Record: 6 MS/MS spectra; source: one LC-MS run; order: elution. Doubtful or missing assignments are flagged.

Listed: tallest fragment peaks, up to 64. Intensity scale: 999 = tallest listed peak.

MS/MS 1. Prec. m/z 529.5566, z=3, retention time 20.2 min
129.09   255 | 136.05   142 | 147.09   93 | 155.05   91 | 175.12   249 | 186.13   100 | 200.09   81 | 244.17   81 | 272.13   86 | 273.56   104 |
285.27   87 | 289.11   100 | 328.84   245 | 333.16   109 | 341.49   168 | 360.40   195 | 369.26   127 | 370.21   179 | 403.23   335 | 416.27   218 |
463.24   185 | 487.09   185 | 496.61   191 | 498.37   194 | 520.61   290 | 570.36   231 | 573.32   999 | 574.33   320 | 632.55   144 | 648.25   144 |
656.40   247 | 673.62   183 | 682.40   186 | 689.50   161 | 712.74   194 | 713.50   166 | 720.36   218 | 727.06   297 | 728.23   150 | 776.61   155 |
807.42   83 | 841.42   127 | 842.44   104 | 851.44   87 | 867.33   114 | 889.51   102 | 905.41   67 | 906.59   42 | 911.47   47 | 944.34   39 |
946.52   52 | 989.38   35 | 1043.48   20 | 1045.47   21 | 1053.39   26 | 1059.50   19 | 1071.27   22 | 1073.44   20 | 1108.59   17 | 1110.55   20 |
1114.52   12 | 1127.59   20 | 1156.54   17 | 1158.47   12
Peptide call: MGQMAM[+31.9898]GGAM[+15.9949]GINNR
ID confidence: tentative, 55%
Runners-up: MGQM[+31.9898]AMGGAM[+15.9949]GINNR - doubtful, 20%; M[+31.9898]GQMAMGGAM[+15.9949]GINNR - doubtful, 15%
Protein match: Non-POU domain-containing octamer-binding protein (NONO, Q15233)
Annotated peaks, taking the likeliest candidate:
m/z 175.12: y1
m/z 272.13: y2-NH3
m/z 289.11: y2 or a3
m/z 370.21: b7 2+
m/z 403.23: y3
m/z 570.36: y11 2+
m/z 573.32: y5
m/z 574.33: y5 isotope
m/z 720.36: y6
m/z 867.33: b9
m/z 905.41: y9
m/z 906.59: y9 isotope
m/z 1053.39: b11-H2O
m/z 1071.27: b11

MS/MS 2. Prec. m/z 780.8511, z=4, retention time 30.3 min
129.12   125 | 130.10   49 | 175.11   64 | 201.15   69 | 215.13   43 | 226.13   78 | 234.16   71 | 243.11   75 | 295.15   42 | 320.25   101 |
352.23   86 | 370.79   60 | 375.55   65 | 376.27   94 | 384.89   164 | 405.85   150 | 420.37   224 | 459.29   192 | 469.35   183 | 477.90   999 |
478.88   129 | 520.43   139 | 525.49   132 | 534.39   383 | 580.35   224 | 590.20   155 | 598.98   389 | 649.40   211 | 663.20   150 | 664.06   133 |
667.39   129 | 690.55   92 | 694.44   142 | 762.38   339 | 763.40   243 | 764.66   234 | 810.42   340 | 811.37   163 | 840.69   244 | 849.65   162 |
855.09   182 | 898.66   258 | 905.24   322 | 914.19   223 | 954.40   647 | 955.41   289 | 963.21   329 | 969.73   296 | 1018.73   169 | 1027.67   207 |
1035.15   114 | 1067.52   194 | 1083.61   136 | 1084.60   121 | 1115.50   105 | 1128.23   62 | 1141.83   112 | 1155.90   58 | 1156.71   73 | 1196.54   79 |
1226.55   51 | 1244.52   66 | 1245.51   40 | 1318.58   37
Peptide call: KTAHNSEADLEESFNEHELEPSS[+79.9663]PKSK
ID confidence: fairly confident, 85%
Runners-up: KTAHNSEADLEESFNEHELEPS[+79.9663]SPKSK - doubtful, 10%
Error: +1.0 ppm; Protein match: PHD finger protein 6 (PHF6, Q8IWS0)
Annotated peaks, taking the likeliest candidate:
m/z 129.12: y1-H2O
m/z 234.16: y2
m/z 320.25: b6 2+
m/z 384.89: b7 2+
m/z 405.85: y7 2+
m/z 420.37: b8 2+ or b4-H2O
m/z 459.29: y4
m/z 477.90: b9 2+ or y9-H3PO4 2+
m/z 534.39: b10 2+
m/z 598.98: b11 2+
m/z 663.20: b12 2+
m/z 690.55: b18 3+ or y18-H3PO4 3+
m/z 810.42: y7
m/z 811.37: y7 isotope
m/z 849.65: y15-H3PO4 2+
m/z 855.09: y14 2+
m/z 898.66: y15 2+
m/z 914.19: y16-H3PO4 2+
m/z 954.40: b9
m/z 955.41: b9 isotope
m/z 963.21: y16 2+
m/z 1027.67: y17 2+
m/z 1035.15: b18 2+ or y18-H3PO4 2+
m/z 1067.52: b10
m/z 1083.61: y10-H3PO4
m/z 1128.23: y20-H3PO4 2+
m/z 1141.83: y19 2+
m/z 1155.90: b20 2+
m/z 1196.54: b11
m/z 1318.58: y11

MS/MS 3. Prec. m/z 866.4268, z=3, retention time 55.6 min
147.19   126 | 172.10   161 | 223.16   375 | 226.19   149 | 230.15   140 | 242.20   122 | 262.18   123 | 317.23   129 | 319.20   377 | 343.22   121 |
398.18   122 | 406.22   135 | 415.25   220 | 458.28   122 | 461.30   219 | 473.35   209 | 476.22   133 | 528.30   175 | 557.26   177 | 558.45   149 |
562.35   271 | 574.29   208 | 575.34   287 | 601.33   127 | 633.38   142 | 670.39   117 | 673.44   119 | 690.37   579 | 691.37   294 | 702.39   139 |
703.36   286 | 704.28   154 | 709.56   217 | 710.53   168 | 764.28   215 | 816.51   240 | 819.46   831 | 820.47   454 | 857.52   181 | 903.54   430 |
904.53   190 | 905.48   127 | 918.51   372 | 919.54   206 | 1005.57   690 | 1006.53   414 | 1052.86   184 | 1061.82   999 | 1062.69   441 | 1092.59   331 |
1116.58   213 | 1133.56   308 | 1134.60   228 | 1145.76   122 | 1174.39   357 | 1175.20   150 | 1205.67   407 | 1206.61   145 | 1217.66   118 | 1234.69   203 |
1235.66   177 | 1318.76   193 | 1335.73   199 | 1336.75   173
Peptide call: NGFSSVQ[+0.9840]ATQLQTTQSVEGATGSAVK
ID confidence: tentative, 40%
Runners-up: NGFSSVQATQLQTTQ[+0.9840]SVEGATGSAVK - doubtful, 25%; NGFSSVQATQ[+0.9840]LQTTQSVEGATGSAVK - doubtful, 15%; NGFSSVQATQLQ[+0.9840]TTQSVEGATGSAVK - doubtful, 10%
Protein match: Ubiquitin-associated protein 2-like (UBAP2L, Q14157)
Annotated peaks, taking the likeliest candidate:
m/z 147.19: y1
m/z 172.10: b2
m/z 317.23: y3
m/z 319.20: b3
m/z 406.22: b4
m/z 461.30: y5
m/z 476.22: b5-NH3
m/z 562.35: y6
m/z 574.29: b6-H2O
m/z 575.34: b6-NH3
m/z 633.38: y7
m/z 673.44: b13-H2O 2+ or y8-NH3
m/z 690.37: y8
m/z 691.37: y8 isotope
m/z 703.36: b7-H2O
m/z 819.46: y9
m/z 820.47: y9 isotope
m/z 903.54: y18 2+
m/z 918.51: y10
m/z 919.54: y10 isotope
m/z 1005.57: y11
m/z 1006.53: y11 isotope
m/z 1116.58: b11-H2O or y12-NH3
m/z 1133.56: y12
m/z 1234.69: y13
m/z 1235.66: y13 isotope
m/z 1335.73: y14
m/z 1336.75: y14 isotope

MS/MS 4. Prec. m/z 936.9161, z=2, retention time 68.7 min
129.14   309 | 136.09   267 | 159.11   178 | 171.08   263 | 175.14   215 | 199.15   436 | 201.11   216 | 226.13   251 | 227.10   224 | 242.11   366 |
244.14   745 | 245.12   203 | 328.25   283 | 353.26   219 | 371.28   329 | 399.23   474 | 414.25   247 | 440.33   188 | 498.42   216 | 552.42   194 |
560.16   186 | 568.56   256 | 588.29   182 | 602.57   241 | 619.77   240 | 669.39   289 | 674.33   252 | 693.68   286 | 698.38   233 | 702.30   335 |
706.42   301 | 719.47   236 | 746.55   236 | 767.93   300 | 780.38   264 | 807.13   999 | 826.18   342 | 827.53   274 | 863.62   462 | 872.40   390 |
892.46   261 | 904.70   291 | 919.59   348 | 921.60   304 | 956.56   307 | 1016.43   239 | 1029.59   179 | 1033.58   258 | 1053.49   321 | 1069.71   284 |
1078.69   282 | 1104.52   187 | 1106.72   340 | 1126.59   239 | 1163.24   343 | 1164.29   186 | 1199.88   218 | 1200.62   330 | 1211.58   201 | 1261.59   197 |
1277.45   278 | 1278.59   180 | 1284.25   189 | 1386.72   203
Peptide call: VVEAVNS[+79.9663]DSDSEFGIPK
ID confidence: tentative, 40%
Runners-up: VVEAVNSDS[+79.9663]DSEFGIPK - doubtful, 35%; VVEAVNSDSDS[+79.9663]EFGIPK - doubtful, 20%
Protein match: DNA topoisomerase 2-beta (TOP2B, Q02880)
Annotated peaks, taking the likeliest candidate:
m/z 129.14: y1-H2O
m/z 171.08: a2
m/z 199.15: b2
m/z 226.13: y2-H2O
m/z 244.14: y2
m/z 328.25: b3
m/z 371.28: a4
m/z 399.23: b4
m/z 414.25: y4
m/z 498.42: b5
m/z 892.46: y8
m/z 1261.59: y11
m/z 1277.45: y12-H3PO4
m/z 1278.59: y12-H3PO4 isotope

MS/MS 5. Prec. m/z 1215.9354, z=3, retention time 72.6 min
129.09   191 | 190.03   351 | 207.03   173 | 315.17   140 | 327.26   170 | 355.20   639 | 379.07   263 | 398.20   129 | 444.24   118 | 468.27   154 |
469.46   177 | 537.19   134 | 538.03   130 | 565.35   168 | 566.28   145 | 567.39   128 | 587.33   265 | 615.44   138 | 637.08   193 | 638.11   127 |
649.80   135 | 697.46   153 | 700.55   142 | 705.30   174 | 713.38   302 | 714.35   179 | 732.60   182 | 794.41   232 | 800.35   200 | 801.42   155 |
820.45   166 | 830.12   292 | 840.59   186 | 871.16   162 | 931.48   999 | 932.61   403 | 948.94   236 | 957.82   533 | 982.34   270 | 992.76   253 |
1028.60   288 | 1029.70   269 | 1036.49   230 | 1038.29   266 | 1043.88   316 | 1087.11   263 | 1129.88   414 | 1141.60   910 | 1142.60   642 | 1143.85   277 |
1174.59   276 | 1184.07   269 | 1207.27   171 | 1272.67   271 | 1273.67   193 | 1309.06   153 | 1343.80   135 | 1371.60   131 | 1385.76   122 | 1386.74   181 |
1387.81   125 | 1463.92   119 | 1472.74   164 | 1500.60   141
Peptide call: VGGTKPAGGDFGEVLNSAANASATTTEPLPEKTQESL selected as M+1
ID confidence: tentative, 60%
Runners-up: VGGTKPAGGDFGEVLN[+0.9840]SAANASATTTEPLPEKTQESL - doubtful, 20%
Annotated peaks, taking the likeliest candidate:
m/z 129.09: a2
m/z 315.17: b4
m/z 587.33: b13 2+
m/z 637.08: b14 2+
m/z 705.30: y6
m/z 820.45: b18-H2O 2+
m/z 840.59: b10
m/z 931.48: y8
m/z 932.61: y8 isotope
m/z 957.82: b21 2+
m/z 1036.49: b23 2+
m/z 1087.11: b24 2+
m/z 1141.60: y10
m/z 1142.60: y10 isotope
m/z 1272.67: b14
m/z 1273.67: b14 isotope
m/z 1371.60: y12
m/z 1385.76: b15
m/z 1472.74: y13

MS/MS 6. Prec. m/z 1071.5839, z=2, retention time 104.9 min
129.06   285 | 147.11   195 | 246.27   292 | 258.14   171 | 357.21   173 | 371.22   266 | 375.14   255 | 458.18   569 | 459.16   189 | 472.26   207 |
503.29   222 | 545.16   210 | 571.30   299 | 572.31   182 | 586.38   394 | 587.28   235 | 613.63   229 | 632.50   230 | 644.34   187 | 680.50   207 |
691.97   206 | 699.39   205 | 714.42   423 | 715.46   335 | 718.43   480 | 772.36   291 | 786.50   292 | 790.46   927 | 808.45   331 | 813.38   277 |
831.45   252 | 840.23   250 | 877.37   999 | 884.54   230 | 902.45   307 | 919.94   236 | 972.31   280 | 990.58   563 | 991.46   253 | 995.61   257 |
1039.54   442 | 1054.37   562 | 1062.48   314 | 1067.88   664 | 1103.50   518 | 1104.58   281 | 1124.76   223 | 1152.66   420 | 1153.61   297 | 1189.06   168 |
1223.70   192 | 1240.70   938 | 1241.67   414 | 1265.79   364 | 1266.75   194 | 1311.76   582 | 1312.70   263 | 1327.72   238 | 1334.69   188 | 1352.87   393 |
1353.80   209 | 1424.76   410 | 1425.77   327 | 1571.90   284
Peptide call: SLQELFLAHILSPW[+3.9949]GAEVK
ID confidence: fairly confident, 85%
Error: +0.5 ppm; Protein match: Poly [ADP-ribose] polymerase 1 (PARP1, P09874)
Annotated peaks:
m/z 129.06: y1-H2O
m/z 147.11: y1
m/z 246.27: y2
m/z 357.21: y3-H2O
m/z 375.14: y3
m/z 458.18: b4
m/z 459.16: b4 isotope
m/z 503.29: y5
m/z 571.30: b5
m/z 718.43: b6
m/z 772.36: y7-H2O
m/z 786.50: y14 2+
m/z 790.46: y7
m/z 813.38: b7-H2O
m/z 831.45: b7
m/z 877.37: y8
m/z 884.54: b8-H2O
m/z 902.45: b8
m/z 990.58: y9
m/z 991.46: y9 isotope
m/z 1039.54: b9
m/z 1062.48: precursor-H2O 2+
m/z 1103.50: y10
m/z 1104.58: y10 isotope
m/z 1152.66: b10
m/z 1153.61: b10 isotope
m/z 1223.70: y11-NH3
m/z 1240.70: y11
m/z 1241.67: y11 isotope
m/z 1265.79: b11
m/z 1266.75: b11 isotope
m/z 1311.76: y12
m/z 1312.70: y12 isotope
m/z 1334.69: b12-H2O
m/z 1352.87: b12
m/z 1353.80: b12 isotope
m/z 1424.76: y13
m/z 1425.77: y13 isotope
m/z 1571.90: y14

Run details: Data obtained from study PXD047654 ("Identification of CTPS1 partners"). Organism: Homo sapiens. Recorded for this sample: strain: HEK293T; material: cells; extract: GFP-Trap immunoprecipitate, on-bead tryptic digest. Cleaved with trypsin. The fragmentation method was HCD, and the measurements were made on Orbitrap Fusion. The fragment scans are low resolution (about ±0.5 m/z).